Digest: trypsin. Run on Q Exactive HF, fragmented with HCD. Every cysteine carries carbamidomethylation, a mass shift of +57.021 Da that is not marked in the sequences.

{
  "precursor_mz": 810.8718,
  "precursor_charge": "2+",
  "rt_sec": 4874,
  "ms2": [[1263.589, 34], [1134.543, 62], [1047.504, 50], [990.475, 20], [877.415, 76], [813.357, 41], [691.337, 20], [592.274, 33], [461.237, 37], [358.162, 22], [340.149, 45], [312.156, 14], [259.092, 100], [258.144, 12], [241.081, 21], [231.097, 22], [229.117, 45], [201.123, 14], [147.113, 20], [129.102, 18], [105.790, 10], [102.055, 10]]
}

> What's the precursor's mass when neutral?
It is 1619.729 Da, since (m/z − 1.00728) × 2 gives that value.

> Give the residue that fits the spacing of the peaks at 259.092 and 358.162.
The gap equals 99.070 and corresponds to valine (V), which has a residue mass of 99.068.

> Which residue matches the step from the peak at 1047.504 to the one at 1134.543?
Delta = 87.039; match: serine (S) (residue mass 87.032).

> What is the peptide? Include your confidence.
EEVESGLGEVMDAQK [high]

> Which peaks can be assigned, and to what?
  147.11 y1
  461.24 y4
  592.27 y5
  691.34 y6
  877.42 y8
  990.48 y9
  1047.50 y10
  1134.54 y11
  1263.59 y12
  259.09 b2
  358.16 b3
  129.10 y1-H2O
  258.14 y2-NH3
  241.08 b2-H2O
  340.15 b3-H2O
  102.06 a1
  231.10 a2
  201.12 EV-CO internal
  229.12 EV internal

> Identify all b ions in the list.
b2 and b3.

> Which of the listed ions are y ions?
y1, y4, y5, y6, y8, y9, y10, y11 and y12.